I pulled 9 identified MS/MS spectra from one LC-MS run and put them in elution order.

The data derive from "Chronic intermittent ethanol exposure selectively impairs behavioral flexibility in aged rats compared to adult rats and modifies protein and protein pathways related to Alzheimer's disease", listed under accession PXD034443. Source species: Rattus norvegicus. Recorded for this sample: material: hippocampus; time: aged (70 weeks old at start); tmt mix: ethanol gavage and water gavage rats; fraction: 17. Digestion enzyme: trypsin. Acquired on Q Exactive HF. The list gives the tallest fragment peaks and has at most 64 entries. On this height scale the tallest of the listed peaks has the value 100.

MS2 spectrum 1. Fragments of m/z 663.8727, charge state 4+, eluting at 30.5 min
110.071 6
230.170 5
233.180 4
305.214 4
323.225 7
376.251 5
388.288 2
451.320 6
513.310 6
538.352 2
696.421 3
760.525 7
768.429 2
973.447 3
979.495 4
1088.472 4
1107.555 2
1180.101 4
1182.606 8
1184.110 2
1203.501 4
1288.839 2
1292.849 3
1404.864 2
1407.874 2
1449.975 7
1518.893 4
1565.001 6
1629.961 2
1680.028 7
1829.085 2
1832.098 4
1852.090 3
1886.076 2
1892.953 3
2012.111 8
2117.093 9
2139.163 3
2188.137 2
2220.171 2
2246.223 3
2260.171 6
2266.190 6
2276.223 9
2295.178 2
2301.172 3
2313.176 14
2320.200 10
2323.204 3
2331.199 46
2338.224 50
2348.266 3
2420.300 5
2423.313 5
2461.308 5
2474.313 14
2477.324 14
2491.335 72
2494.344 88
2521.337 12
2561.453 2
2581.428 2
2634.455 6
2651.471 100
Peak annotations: 2012.111 y12 | 1449.975 y7 | 760.525 y4 | 1680.028 y9 | 1565.001 y8 | 451.320 y1 | 110.071 Imm-H | 513.310 b2 | 376.251 b1 | 1203.501 b8 | 305.214 intact tag | 1088.472 b7 | 973.447 b6 | 1852.090 y11 | 1892.953 b11
Proposed peptide: [TMTpro]-AHQC[Carbamidomethyl]GDDDK[TMTpro]TRPLVK[TMTpro]
Certainty: 90%
Runners-up: n/a
Monoisotopic mass: 2651.4635 Da

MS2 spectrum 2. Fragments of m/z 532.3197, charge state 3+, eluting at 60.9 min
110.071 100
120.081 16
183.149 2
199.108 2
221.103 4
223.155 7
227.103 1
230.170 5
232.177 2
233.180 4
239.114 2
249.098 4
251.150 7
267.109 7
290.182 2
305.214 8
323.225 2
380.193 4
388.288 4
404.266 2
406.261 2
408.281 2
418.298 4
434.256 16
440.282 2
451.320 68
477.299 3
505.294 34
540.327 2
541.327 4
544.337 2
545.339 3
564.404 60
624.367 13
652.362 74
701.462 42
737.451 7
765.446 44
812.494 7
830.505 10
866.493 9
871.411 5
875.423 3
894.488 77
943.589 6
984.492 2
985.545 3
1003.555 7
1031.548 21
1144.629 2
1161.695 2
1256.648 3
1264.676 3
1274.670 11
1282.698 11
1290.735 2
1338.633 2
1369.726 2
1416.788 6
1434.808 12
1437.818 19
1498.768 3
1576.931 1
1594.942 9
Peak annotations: 110.071 Imm-H | 894.488 b5 | 652.362 b3 | 451.320 y1 | 564.404 y2 | 765.446 b4 | 701.462 y3 | 505.294 b2 | 1031.548 b6 | 434.256 b1 | 120.081 Imm-F | 624.367 a3 | 830.505 y4 | 866.493 a5 | 1594.942 precursor | 305.214 intact tag | 223.155 internal-HL-28 | 251.150 internal-HL | 1003.555 a6 | 267.109 internal-EH | 737.451 a4 | 812.494 y4-18 | 943.589 y5 | 249.098 internal-EH-18 | 380.193 internal-LEH | 477.299 a2 | 1161.695 y7 | 406.261 a1 | 1144.629 b7 | 239.114 internal-EH-28
Proposed peptide: [TMTpro]-EAFLEHLK[TMTpro]
Certainty: 99%
Runners-up: n/a
Monoisotopic mass: 1593.9376 Da

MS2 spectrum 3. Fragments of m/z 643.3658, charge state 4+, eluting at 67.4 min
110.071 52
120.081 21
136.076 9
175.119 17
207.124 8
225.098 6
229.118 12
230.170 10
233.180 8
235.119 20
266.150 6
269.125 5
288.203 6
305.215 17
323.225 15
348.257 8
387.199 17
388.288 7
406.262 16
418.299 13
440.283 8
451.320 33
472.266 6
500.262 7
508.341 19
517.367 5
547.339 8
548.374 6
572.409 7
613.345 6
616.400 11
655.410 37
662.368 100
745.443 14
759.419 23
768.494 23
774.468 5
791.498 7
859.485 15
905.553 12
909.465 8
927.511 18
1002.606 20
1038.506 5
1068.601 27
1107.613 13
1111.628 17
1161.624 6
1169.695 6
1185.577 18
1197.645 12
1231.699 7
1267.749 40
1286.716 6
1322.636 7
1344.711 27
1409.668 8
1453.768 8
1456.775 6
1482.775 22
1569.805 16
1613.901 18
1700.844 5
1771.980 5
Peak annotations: 305.215 intact tag | 175.119 y1 | 387.199 y3 | 406.262 b1 | 859.485 b5 | 745.443 b4 | 616.400 b3 | 1231.699 y8
Proposed peptide: [TMTpro]-TPLENVPGNLSPIK[TMTpro]DPDR
Certainty: 90%
Runners-up: n/a
Monoisotopic mass: 2569.4361 Da

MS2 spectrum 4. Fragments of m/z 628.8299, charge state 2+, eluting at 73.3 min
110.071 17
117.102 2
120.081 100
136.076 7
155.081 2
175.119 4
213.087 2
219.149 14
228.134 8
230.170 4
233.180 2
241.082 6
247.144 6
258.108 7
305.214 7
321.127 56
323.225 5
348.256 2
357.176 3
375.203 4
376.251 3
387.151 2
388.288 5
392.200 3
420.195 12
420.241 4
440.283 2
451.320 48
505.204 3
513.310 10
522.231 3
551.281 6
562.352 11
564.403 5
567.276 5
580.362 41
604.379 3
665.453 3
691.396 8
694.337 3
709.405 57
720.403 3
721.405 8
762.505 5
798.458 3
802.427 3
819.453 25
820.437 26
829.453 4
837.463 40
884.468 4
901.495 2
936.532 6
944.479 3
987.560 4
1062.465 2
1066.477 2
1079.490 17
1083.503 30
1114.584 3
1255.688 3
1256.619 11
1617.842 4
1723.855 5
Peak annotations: 120.081 Imm-F | 709.405 y3 | 321.127 b2 | 451.320 y1 | 580.362 y2 | 837.463 y4 | 820.437 y4-17 | 819.453 y4-18 | 219.149 internal-FV-28 | 420.195 b3 | 562.352 y2-18 | 691.396 y3-18 | 228.134 internal-VQ | 258.108 internal-QE | 305.214 intact tag | 936.532 y5 | 247.144 internal-FV | 375.203 internal-FVQ | 392.200 a3 | 357.176 internal-VQE | 387.151 internal-QEE
Proposed peptide: [Acetyl]-MFVQEEK[TMTpro]
Certainty: 99%
Runners-up: n/a
Monoisotopic mass: 1255.6443 Da

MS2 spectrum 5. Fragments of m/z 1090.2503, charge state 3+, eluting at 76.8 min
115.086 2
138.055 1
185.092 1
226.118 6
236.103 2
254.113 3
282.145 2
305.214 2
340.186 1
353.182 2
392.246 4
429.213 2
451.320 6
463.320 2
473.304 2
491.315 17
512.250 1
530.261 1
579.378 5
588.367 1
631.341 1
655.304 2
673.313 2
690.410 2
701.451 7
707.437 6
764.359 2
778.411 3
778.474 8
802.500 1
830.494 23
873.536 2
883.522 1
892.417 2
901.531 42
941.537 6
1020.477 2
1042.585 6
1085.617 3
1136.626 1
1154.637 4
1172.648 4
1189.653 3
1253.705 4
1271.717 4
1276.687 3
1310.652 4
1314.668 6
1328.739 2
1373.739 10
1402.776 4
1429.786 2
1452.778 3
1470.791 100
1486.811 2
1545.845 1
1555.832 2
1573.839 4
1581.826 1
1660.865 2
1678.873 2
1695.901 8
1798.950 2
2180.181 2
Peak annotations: 1470.791 y10 | 901.531 b6 | 830.494 b5 | 491.315 b2 | 1373.739 y9 | 778.474 y4 | 1695.901 y12 | 701.451 b4 | 451.320 y1 | 1042.585 y6 | 941.537 y5 | 707.437 y3 | 226.118 internal-PQ | 579.378 y2 | 1573.839 b14 | 1271.717 b10 | 392.246 b1 | 1154.637 b9-18 | 1253.705 b10-18 | 1172.648 b9 | 1276.687 y8 | 1189.653 y7 | 1452.778 y10-18 | 1085.617 b8 | 463.320 a2 | 1328.739 b11 | 473.304 b2-18 | 1555.832 b14-18 | 1798.950 b16 | 1678.873 y12-17 | 1429.786 b12 | 282.145 internal-PPS | 873.536 a6 | 1486.811 b13 | 429.213 internal-PPSF | 305.214 intact tag | 690.410 y3-17 | 1581.826 y11-17 | 185.092 internal-PS | 1545.845 a14 | 530.261 internal-PPSFT | 340.186 internal-PLE | 588.367 b3 | 883.522 b6-18 | 802.500 a5
Proposed peptide: [TMTpro]-SVPLEAPSSVGTGSPQPPSFTYAQQK[TMTpro]
Certainty: 99%
Runners-up: n/a
Monoisotopic mass: 3267.7273 Da

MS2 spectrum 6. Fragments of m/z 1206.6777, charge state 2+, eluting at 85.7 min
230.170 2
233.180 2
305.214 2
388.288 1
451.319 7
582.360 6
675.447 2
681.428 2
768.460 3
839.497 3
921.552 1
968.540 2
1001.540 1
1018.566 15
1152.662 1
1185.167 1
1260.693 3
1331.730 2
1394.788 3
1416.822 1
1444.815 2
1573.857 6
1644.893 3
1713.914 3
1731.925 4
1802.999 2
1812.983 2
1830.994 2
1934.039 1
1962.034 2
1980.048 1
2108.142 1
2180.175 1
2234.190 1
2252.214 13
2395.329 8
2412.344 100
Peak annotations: 2412.344 precursor | 1018.566 b6 | 451.319 y1 | 582.360 y2 | 1573.857 b11 | 1731.925 b13 | 1260.693 b8 | 1644.893 b12 | 1394.788 y10 | 1713.914 b13-18 | 839.497 y5 | 768.460 y4 | 675.447 b3 | 1962.034 b15 | 1802.999 a14 | 681.428 y3 | 1444.815 b10 | 968.540 y6 | 1830.994 b14 | 305.214 intact tag | 1331.730 b9 | 1812.983 b14-18 | 1152.662 y8 | 1934.039 a15 | 1416.822 a10 | 1001.540 b6-17
Proposed peptide: [TMTpro]-TIRPMDIEAIEASVMK[TMTpro]
Certainty: 99%
Runners-up: n/a
Monoisotopic mass: 2411.3413 Da

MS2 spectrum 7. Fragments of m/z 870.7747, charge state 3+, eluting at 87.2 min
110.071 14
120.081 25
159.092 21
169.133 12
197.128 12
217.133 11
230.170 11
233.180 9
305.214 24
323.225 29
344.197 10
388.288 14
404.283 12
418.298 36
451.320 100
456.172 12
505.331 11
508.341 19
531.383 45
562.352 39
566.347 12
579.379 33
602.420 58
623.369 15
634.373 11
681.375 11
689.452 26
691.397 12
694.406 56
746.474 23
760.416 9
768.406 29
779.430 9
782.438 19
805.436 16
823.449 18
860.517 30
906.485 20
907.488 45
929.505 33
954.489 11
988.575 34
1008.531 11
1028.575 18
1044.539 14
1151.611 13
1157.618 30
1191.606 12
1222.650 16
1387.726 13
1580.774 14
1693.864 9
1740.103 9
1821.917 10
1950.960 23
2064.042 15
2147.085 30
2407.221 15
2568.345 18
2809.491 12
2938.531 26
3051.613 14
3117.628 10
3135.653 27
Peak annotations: 451.320 y1 | 694.406 y4 | 929.505 b6 | 1157.618 b8 | 120.081 Imm-F | 305.214 intact tag | 159.092 Imm-W | 782.438 b5 | 508.341 y2 | 1028.575 b7 | 805.436 y5-17 | 623.369 y3 | 505.331 b2 | 1008.531 y7
Proposed peptide: [TMTpro]-SLYGGFVEWQMGEQADGK[TMTpro]
Certainty: 95%
Runners-up: n/a
Monoisotopic mass: 2609.3081 Da
Probably mixed in: [TMTpro]-VTEGSQPFAPVFFQSDDK[TMTpro] [z=3] - 566.347 y2 | 634.373 b3 | 681.375 y3 | 691.397 b4 | 768.406 y4 | 906.485 b6

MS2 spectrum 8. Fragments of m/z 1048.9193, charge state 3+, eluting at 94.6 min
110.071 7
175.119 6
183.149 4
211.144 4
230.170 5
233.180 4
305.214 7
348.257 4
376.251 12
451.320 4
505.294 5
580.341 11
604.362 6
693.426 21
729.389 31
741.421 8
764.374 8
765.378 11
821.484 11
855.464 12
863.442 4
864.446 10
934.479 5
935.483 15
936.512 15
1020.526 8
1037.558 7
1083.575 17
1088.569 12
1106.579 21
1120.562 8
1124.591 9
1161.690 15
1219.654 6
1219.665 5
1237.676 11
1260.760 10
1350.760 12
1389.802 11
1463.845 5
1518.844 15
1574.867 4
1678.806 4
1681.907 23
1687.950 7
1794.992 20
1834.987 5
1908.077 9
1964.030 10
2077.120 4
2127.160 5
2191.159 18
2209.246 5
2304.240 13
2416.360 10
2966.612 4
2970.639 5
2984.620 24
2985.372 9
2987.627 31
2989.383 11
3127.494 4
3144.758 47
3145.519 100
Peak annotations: 3144.758 precursor | 729.389 y6 | 1681.907 y11 | 1106.579 b8-18 | 693.426 b4 | 1794.992 y12 | 1161.690 y7 | 936.512 b6 | 1518.844 y10 | 376.251 b1 | 1350.760 b10 | 580.341 b3 | 821.484 b5 | 1237.676 b9 | 1389.802 y9 | 1260.760 y8 | 2416.360 b16 | 1124.591 b8 | 1908.077 y13 | 1020.526 b7-17 | 1037.558 b7 | 305.214 intact tag | 175.119 y1 | 1219.665 b9-18 | 2970.639 b21 | 2209.246 y16 | 1463.845 b11 | 348.257 a1
Proposed peptide: [TMTpro]-AGFIQDTSLILYEEVK[TMTpro]PNLTER
Certainty: 99%
Runners-up: n/a
Monoisotopic mass: 3143.7364 Da

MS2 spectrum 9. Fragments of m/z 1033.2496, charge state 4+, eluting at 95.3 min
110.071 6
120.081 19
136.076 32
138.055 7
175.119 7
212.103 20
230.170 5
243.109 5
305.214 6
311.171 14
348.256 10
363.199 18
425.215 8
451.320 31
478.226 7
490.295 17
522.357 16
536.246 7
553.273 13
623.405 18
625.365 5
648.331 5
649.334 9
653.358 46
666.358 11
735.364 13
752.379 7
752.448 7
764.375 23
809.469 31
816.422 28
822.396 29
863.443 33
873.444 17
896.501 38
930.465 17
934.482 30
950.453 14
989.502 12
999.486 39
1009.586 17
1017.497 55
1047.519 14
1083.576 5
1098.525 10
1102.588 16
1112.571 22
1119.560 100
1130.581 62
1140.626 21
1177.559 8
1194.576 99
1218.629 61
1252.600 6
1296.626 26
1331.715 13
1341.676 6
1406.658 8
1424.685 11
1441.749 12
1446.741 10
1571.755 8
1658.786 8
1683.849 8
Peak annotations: 1194.576 y11 | 1130.581 b8 | 1017.497 b7 | 653.358 b3 | 999.486 b7-18 | 136.076 Imm-Y | 822.396 y8 | 816.422 b4 | 1112.571 b8-18 | 212.103 internal-PN | 120.081 Imm-F | 363.199 y3 | 490.295 b2 | 930.465 b6 | 873.444 b5 | 1102.588 a8 | 311.171 internal-PNV | 950.453 y9 | 735.364 y7 | 553.273 internal-PNVNQ | 989.502 a7 | 666.358 internal-PNVNQI | 1177.559 y11-17 | 425.215 internal-PNVN | 1406.658 y13-17 | 175.119 y1 | 478.226 y4 | 305.214 intact tag | 1341.676 b10 | 648.331 y6 | 243.109 internal-NQ | 625.365 a3
Proposed peptide: [TMTpro]-GQYYGGSLPNVNQIGSSSMDLSFQTPFQSSGLDTSR
Certainty: 90%
Runners-up: n/a
Monoisotopic mass: 4128.9659 Da